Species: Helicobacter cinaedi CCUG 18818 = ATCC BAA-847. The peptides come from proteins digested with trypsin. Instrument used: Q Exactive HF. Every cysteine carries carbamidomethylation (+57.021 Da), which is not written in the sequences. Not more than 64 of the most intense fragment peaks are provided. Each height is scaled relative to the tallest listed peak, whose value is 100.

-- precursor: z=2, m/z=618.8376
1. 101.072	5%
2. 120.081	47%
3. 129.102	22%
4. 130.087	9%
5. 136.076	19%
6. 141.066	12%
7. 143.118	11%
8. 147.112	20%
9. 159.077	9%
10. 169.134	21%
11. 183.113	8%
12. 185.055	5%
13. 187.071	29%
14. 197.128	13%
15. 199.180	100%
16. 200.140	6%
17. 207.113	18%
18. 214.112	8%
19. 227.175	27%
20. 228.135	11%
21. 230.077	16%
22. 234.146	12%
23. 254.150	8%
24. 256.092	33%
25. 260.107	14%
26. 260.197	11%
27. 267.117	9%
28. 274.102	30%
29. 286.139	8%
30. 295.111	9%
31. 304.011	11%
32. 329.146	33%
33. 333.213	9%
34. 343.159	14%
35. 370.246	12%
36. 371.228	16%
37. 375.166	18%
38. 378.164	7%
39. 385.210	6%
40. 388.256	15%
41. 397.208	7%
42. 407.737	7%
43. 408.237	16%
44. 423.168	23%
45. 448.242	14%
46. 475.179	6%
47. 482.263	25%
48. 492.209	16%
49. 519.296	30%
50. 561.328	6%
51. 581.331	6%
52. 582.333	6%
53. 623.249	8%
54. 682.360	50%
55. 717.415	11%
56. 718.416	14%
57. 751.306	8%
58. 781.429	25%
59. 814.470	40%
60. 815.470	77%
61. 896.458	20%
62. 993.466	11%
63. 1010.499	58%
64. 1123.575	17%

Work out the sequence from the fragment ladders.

Precursor m/z 618.8376, charge 2+, neutral mass 1235.661 Da.

The y ladder begins at 19.018 (water plus a proton) and is read from the C-terminus:
y1 147.112: +128.094 = K
y2 260.197: +113.085 = L/I
y3 388.256: +128.059 = Q
y4 519.296: +131.040 = M
y5 682.360: +163.064 = Y
y6 781.429: +99.069 = V
y7 896.458: +115.029 = D
y8 1010.499: +114.041 = N
y9 1123.575: +113.076 = L/I
Interval from the last y ion to the full peptide (MH+): 113.09 = L/I

Record: peptide ILNDVYMQIK, matched; mass 1235.658 Da, calculated. The masses do not tell L from I, so that choice is not read from the ladders.

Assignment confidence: 0.99
Assigned peaks: 101.072 immonium Q, 129.102 y(1)-H2O, 130.087 y(1)-NH3, 136.076 immonium Y, 147.112 y(1), 199.180 a(2), 227.175 b(2), 260.197 y(2), 329.146 int NDV, 343.159 int LND, 370.246 y(3)-H2O, 371.228 y(3)-NH3, 378.164 int DVY, 388.256 y(3), 423.168 int YMQ, 492.209 int NDVY, 519.296 y(4), 682.360 y(5), 781.429 y(6), 896.458 y(7), 993.466 y(8)-NH3, 1010.499 y(8), 1123.575 y(9)
Looks chimeric with: ADSFPVGLDVSK [z=2] - 187.071 b(2), 234.146 y(2), 274.102 b(3), 333.213 y(3), 448.242 y(4), 561.328 y(5), 717.415 y(7), 814.470 y(8)